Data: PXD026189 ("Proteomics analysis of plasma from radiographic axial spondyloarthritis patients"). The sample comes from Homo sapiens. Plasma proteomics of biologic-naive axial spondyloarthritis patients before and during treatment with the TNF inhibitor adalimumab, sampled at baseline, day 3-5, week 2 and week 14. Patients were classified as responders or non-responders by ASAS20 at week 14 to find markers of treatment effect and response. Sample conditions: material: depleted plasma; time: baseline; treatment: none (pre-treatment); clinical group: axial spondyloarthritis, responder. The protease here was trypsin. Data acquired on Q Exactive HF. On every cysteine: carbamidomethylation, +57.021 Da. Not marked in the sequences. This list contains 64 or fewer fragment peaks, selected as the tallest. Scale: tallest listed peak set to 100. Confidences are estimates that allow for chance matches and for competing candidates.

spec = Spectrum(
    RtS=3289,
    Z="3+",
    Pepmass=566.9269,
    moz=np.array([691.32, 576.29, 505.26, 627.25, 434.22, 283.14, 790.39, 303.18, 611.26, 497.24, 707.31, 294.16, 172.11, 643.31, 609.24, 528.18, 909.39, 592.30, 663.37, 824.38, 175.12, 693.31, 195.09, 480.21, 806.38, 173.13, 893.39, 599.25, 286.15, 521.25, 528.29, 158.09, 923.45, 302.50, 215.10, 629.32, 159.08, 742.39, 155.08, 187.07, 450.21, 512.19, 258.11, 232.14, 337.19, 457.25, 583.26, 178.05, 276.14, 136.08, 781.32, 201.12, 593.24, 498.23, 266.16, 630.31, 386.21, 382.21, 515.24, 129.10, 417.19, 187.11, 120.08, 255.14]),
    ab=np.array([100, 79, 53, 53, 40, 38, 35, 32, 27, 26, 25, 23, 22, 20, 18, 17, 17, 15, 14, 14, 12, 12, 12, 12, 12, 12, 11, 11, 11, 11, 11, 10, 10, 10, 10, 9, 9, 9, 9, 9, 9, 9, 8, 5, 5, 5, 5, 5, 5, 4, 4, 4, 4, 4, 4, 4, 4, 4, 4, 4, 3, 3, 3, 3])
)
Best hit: DW(+31.99)HGVPGQVDAAMAGR (confidence 0.85)
Calculated monoisotopic mass: 1697.7580 Da
Precursor error: +0.5 ppm
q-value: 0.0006
Species: Homo sapiens
Measured neutral mass: 1697.759 Da
Residues the ladder does not order: D1-G4, P6-G7
Ions assigned: PG internal = 155.08 | y1-NH3 = 158.09 | DA-CO internal = 159.08 | y1 = 175.12 | DA internal = 187.07 | VD-CO internal = 187.11 | HG internal = 195.09 | VD internal = 215.10 | y2 = 232.14 | DAA internal = 258.11 | PGQ internal = 283.14 | y3-NH3 = 286.15 | HGV internal = 294.16 | y3 = 303.18 | VPGQ internal = 382.21 | y4-NH3 = 417.19 | y4 = 434.22 | PGQVD internal = 497.24 | y5 = 505.26 | b4 = 528.18 | y6 = 576.29 | a5 = 599.25 | b5-H2O = 609.24 | b5 = 627.25 | y7 = 691.32 | b7 = 781.32 | y8 = 790.39 | b8 = 909.39